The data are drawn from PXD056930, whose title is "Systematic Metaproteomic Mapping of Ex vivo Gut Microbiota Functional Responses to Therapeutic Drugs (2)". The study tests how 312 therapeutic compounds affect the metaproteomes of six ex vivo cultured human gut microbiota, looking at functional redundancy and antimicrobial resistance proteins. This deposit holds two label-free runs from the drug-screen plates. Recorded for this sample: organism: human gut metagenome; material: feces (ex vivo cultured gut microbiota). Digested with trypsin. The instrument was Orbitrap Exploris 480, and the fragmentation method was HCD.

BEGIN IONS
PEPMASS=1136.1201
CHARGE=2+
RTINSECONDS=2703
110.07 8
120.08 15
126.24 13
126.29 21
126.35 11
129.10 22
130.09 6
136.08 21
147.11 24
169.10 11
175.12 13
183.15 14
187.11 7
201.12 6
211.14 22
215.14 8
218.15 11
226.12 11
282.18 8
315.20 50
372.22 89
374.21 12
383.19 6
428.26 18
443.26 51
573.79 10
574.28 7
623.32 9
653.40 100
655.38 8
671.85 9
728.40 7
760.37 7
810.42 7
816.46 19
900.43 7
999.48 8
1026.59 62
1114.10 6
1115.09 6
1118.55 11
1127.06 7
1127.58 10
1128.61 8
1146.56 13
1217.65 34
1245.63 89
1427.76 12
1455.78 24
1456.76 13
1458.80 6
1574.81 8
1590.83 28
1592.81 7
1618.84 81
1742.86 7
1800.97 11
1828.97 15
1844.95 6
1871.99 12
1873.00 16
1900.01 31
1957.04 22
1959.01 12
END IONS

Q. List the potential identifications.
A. TLGRPC[+57.0215]QSVFVPLYPLAGPAK [firm]

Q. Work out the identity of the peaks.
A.
120.08: imm. F
129.10: y1-H2O+
130.09: y1-NH3+
136.08: imm. Y
147.11: y1+
169.10: int. PA
183.15: int. PL-CO
187.11: int. SV
201.12: y2-NH3+
211.14: int. PL
215.14: b2+
218.15: y2+
226.12: int. AGP
282.18: int. PLA
315.20: y3+
372.22: y4+
374.21: int. PLY
428.26: b4+
443.26: y5+
573.79: b10++
623.32: b11++
653.40: y7+
655.38: int. PLYPLA
671.85: b12++
728.40: b13++
816.46: y8+
900.43: b8+
1026.59: y10+
1146.56: b10+
1245.63: b11+
1455.78: b13+
1618.84: b14+
1800.97: a16+
1828.97: b16+
1900.01: b17+
1957.04: b18+